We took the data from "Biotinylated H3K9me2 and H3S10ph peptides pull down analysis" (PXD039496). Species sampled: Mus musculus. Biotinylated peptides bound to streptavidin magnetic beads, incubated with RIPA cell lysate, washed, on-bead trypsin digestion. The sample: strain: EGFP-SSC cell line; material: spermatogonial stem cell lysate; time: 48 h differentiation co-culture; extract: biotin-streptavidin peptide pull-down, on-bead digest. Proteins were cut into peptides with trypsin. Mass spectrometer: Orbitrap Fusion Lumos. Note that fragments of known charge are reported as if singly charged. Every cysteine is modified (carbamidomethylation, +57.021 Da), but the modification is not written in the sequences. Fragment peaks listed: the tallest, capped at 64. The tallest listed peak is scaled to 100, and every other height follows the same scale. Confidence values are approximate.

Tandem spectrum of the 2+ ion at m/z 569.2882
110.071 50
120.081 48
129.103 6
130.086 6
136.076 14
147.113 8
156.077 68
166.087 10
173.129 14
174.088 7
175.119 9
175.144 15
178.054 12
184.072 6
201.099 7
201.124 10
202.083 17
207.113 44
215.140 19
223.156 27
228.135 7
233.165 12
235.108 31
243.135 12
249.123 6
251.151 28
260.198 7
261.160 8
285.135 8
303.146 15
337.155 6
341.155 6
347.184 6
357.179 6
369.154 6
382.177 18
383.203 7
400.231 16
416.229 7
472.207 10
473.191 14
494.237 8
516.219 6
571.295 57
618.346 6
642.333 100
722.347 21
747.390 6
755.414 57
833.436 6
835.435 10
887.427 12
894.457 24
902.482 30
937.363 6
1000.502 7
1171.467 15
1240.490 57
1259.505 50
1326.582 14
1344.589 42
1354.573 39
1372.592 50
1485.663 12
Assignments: 156.077 (y1) | 303.146 (y2) | 416.229 (y3) | 887.427 (y7) | 1000.502 (y8) | 251.151 (b2) | 494.237 (b4) | 722.347 (b6) | 835.435 (b7) | 285.135 (y2-H2O) | 347.184 (b3-H2O) | 223.156 (a2) | 357.179 (LNE internal) | 472.207 (NEID internal) | 110.071 (imm H) | 120.081 (imm F)
Sequences that fit:
1. HLNEIDLFH - high
Formula: C52H76N14O15
Theoretical neutral mass: 1136.5615 Da
Cleavages seen: 6 of 8
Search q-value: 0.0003
From protein: Prostaglandin E synthase 3 (Ptges3, Q9R0Q7)
Residues: 49-57
Species: Mus musculus
Peptide ends: one end was not made by the enzyme